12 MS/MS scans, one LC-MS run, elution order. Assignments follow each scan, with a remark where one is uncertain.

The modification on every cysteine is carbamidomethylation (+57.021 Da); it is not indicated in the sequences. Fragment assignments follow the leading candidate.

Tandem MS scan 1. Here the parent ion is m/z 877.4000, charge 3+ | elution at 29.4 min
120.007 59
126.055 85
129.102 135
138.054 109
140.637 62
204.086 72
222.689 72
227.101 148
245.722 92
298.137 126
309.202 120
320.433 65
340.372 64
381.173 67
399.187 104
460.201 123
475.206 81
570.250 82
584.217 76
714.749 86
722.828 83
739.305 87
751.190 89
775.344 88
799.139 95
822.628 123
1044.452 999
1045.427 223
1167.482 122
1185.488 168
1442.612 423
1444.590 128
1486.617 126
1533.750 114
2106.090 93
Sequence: not identified

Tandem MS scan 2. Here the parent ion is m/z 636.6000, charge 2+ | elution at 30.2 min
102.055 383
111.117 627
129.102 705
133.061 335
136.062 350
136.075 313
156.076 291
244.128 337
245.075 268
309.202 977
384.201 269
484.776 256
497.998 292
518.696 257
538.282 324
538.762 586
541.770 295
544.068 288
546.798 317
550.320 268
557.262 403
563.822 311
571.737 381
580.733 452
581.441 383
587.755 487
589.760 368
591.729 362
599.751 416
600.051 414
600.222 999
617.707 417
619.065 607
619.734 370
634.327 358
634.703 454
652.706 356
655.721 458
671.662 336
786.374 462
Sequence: no reliable match

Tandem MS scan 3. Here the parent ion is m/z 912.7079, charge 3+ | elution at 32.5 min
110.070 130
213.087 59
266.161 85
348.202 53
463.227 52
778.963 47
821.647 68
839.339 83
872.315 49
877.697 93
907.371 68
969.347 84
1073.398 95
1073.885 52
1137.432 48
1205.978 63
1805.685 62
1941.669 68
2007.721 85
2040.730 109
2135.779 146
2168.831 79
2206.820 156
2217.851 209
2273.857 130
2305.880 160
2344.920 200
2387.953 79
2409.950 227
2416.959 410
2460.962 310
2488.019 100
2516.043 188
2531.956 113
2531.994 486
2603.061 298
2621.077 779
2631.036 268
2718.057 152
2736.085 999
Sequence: unidentified

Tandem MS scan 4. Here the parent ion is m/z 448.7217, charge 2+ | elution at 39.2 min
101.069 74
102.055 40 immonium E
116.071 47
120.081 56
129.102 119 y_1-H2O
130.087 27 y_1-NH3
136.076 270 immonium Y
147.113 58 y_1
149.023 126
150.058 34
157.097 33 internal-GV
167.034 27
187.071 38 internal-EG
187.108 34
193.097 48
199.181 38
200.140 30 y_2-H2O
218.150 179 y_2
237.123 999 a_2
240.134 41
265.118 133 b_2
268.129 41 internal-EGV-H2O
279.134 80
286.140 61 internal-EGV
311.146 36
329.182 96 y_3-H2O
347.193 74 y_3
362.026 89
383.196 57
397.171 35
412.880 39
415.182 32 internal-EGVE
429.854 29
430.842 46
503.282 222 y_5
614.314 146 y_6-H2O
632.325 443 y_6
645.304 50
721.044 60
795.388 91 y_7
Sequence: TYEGVEAK (prob. 0.95)

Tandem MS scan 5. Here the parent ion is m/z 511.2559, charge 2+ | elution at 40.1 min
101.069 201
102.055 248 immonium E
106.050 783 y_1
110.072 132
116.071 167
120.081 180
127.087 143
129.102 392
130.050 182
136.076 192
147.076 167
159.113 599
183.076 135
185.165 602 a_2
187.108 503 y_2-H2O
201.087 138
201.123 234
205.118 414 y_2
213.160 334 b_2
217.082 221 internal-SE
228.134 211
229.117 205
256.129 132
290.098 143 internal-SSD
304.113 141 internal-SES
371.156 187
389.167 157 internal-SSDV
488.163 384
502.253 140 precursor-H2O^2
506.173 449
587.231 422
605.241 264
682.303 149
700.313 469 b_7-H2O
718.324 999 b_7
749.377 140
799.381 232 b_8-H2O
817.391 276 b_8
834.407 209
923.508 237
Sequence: LVSESSDVVS (prob. 0.90)

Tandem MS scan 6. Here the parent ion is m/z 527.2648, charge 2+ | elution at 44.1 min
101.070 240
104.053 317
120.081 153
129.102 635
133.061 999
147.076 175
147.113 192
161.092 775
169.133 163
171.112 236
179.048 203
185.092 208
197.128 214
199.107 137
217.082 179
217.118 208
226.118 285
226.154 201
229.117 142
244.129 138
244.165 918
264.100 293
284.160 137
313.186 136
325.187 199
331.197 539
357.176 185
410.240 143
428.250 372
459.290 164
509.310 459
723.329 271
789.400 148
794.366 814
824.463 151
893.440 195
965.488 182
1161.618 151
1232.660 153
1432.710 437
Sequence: unidentified

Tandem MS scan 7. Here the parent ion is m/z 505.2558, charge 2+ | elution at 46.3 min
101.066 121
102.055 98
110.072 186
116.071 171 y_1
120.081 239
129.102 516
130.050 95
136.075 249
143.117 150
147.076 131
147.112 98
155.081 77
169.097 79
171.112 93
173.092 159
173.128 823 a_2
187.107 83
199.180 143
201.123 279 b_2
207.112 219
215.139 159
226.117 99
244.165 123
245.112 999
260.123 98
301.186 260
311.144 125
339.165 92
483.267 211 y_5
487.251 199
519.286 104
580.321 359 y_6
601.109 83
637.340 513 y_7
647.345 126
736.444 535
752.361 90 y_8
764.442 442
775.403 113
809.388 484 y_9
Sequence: SLGDGPPGGRP (prob. 0.98)

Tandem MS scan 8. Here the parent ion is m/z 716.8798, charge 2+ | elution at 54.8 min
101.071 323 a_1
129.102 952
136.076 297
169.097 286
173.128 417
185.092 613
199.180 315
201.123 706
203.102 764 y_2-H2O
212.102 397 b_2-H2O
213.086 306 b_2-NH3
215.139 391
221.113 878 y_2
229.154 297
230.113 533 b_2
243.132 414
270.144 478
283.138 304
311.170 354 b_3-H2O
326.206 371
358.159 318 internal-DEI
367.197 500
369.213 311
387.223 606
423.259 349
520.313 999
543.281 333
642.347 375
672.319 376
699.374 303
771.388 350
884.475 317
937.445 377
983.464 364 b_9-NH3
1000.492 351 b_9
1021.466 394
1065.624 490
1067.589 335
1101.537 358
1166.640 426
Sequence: QTVIEGKDEIVTT (prob. 0.75)

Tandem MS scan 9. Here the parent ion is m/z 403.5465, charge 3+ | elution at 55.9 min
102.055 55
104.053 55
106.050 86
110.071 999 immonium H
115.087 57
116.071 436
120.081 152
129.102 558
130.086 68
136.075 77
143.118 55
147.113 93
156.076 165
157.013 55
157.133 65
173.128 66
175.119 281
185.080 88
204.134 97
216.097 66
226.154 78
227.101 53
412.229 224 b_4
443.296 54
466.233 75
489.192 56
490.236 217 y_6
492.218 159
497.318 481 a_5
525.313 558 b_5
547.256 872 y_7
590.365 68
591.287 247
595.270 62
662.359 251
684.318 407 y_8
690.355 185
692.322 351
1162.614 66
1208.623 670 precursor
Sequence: RAPSIHGGSGGRG (prob. 0.90)

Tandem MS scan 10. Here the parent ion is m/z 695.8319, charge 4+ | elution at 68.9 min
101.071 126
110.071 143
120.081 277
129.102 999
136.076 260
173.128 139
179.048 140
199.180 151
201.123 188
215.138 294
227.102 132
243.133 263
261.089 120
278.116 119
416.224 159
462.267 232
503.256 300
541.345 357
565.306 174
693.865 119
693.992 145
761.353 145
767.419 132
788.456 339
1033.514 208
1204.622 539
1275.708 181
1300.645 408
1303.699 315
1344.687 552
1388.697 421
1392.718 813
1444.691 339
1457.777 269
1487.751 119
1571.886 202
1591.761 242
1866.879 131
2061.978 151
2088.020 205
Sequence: not identified

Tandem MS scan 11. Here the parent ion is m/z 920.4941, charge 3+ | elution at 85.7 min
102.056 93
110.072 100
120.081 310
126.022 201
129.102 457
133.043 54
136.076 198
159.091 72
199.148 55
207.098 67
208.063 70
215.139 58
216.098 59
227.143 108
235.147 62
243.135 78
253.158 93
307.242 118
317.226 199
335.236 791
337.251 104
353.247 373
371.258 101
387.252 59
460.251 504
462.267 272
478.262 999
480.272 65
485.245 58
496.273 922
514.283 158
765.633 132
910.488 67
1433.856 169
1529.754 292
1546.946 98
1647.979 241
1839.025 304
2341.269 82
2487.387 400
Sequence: unidentified

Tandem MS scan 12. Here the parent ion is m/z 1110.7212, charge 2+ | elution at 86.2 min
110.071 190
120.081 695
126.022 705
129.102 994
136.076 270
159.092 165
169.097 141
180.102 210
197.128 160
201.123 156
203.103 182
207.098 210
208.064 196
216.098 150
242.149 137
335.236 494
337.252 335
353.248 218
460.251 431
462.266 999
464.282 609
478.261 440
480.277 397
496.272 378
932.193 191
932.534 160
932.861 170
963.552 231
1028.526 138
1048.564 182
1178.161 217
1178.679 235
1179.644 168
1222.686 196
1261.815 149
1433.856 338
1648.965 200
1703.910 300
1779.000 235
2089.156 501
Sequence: none found

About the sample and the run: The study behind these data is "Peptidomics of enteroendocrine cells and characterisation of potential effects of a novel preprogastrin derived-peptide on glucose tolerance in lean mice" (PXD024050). Source organism: Mus musculus. Peptides analyzed as is, no protease digest. Instrument = Q Exactive.